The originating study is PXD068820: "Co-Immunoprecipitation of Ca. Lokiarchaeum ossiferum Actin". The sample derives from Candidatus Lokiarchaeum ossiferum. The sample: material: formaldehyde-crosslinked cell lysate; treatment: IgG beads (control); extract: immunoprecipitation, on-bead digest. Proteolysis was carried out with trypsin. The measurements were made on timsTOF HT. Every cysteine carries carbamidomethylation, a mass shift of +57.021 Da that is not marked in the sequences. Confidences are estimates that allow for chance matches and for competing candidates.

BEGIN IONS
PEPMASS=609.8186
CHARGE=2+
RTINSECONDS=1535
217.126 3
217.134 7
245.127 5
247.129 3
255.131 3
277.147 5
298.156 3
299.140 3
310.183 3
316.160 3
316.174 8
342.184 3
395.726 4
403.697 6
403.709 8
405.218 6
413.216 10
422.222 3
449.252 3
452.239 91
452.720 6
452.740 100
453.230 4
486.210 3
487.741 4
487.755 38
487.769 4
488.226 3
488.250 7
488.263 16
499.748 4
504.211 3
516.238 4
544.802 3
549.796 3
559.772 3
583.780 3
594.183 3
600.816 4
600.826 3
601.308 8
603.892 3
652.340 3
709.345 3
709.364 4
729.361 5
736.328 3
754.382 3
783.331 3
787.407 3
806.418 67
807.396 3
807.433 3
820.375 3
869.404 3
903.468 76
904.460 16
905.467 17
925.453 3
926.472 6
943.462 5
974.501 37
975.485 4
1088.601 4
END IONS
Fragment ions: a2 = 217.134 | b2 = 245.127 | b3-H2O = 298.156 | b3 = 316.174 | y7++ = 403.709 | b4 = 413.216 | y3-NH3 = 449.252 | y8++ = 452.239 | y8++ isotope = 452.740 | y9++ = 487.755 | internal PGEGY = 504.211 | precursor-H2O++ = 600.816 | precursor-NH3++ = 601.308 | y5 = 652.340 | y6 = 709.364 | y7 = 806.418 | y8 = 903.468 | y9 = 974.501
Match: MIAPPGEGYKR
Confidence: 99%
Elemental formula: C54H87N15O15S
Calculated mass: 1217.6227 Da
Explained intensity: 70%
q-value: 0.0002
Measured neutral mass: 1217.623 Da
Residues whose order the peaks leave open: M1-I2, E7-R11